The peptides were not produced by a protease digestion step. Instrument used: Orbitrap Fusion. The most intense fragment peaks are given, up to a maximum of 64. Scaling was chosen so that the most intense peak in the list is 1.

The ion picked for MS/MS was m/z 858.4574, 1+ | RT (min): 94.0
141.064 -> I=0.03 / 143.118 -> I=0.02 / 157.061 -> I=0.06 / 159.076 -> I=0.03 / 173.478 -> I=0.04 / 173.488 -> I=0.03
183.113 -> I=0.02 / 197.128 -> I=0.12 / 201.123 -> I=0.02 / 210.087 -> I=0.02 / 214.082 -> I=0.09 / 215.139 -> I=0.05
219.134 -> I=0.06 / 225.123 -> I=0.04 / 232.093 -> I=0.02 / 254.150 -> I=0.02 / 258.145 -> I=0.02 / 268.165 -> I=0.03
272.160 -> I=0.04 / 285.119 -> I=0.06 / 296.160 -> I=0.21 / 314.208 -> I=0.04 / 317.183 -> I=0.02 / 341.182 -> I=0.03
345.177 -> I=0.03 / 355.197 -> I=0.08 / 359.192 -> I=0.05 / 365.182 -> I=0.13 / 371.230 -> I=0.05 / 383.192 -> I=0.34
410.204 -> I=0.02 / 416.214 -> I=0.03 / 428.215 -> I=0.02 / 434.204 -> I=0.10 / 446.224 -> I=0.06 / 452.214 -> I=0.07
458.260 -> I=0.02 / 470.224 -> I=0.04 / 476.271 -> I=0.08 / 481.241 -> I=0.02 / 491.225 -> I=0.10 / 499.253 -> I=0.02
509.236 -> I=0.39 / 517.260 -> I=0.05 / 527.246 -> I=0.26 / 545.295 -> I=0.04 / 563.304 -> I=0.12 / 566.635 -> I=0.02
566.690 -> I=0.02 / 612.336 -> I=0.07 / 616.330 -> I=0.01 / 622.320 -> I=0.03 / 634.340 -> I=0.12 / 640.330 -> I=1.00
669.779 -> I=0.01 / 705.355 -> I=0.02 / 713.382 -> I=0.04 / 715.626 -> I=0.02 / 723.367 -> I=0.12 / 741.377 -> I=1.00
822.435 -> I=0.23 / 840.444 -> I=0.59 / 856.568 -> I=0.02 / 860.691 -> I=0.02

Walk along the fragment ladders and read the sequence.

The precursor has m/z 858.4574 and charge 1+, which gives a neutral mass of 857.450 Da.

y ions: C-terminus first, starting mass water plus a proton (19.018):
y2 219.134: +200.116 = possibly L/I + S, or T + V
y 476.271: +257.137 = possibly E + K, or R + T
y 563.304: +87.033 = S
y 634.340: +71.036 = A
Delta mass, final y ion to intact peptide (MH+): 224.12 = a gap that this step does not resolve

Beginning at a proton (1.007), read the b ions from the N-terminus:
b 225.123: +224.116 = a gap that this step does not resolve
b 296.160: +71.037 = A
b 383.192: +87.032 = S
b 470.224: +87.032 = S
b 527.246: +57.022 = G
b 640.330: +113.084 = L/I
b 741.377: +101.047 = T
Subtract the last b ion from the whole peptide (MH+, less water): 99.07 = V

That gives (224.116 Da)ASSGLTV; these steps do not settle the rest. Leu and Ile weigh the same, so both are written L.

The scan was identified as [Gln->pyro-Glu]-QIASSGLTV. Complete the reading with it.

224.116 = [Gln->pyro-Glu]-QI (calculated 224.116)
Calculated mass 857.449 Da; observed 857.450 Da.

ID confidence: very strong
Annotated peaks:
ion	m/z
internal-AS-H2O	141.064
internal-AS	159.076
a2	197.128
y2-H2O	201.123
internal-SSG-H2O	214.082
internal-LT	215.139
y2	219.134
b2	225.123
internal-SSG	232.093
internal-IAS-H2O	254.150
internal-SGL	258.145
a3	268.165
internal-IAS	272.160
b3	296.160
y3-H2O	314.208
internal-SSGL	345.177
a4	355.197
internal-IASS	359.192
b4-H2O	365.182
y4-H2O	371.230
b4	383.192
b5-H2O	452.214
y5-H2O	458.260
b5	470.224
y5	476.271
a6	499.253
b6-H2O	509.236
b6	527.246
y6-H2O	545.295
y6	563.304
a7	612.336
y7-H2O	616.330
b7-H2O	622.320
y7	634.340
b7	640.330
a8	713.382
b8-H2O	723.367
b8	741.377
precursor-H2O	840.444